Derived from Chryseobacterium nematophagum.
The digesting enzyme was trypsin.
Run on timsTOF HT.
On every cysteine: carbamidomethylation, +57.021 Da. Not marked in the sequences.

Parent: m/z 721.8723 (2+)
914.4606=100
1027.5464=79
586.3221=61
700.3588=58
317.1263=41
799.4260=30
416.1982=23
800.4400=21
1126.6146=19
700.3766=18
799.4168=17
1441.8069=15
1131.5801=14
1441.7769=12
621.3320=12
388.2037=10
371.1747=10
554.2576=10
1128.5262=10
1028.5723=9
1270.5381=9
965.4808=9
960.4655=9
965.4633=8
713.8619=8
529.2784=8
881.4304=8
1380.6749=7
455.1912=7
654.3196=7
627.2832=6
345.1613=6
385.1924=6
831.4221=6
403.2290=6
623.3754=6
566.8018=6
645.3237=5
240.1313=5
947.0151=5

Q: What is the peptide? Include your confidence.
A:
  ANMVLDVNPDQVK (99%)

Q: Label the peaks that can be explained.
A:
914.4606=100 y8
1027.5464=79 y9
586.3221=61 y5
700.3588=58 y6
317.1263=41 b3
799.4260=30 y7
416.1982=23 b4
800.4400=21 ?
1126.6146=19 y10
700.3766=18 ?
799.4168=17 ?
1441.8069=15 ?
1131.5801=14 ?
1441.7769=12 ?
621.3320=12 ?
388.2037=10 a4
371.1747=10 ?
554.2576=10 ?
1128.5262=10 ?
1028.5723=9 ?
1270.5381=9 ?
965.4808=9 ?
960.4655=9 ?
965.4633=8 ?
713.8619=8 ?
529.2784=8 b5
881.4304=8 ?
1380.6749=7 ?
455.1912=7 int(NPDQ)
654.3196=7 ?
627.2832=6 b6-NH3
345.1613=6 int(NMV)
385.1924=6 ?
831.4221=6 ?
403.2290=6 ?
623.3754=6 ?
566.8018=6 ?
645.3237=5 ?
240.1313=5 ?
947.0151=5 ?

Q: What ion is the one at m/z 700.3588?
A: The ion observed at m/z 700.3588 is y6. It represents the last 6 residues (NPDQVK), charge 1+.

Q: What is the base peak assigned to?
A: m/z 914.4606 corresponds to y8, i.e. the last 8 residues (DVNPDQVK), charge 1+.

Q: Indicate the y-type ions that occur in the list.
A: y5, y6, y7, y8, y9 and y10.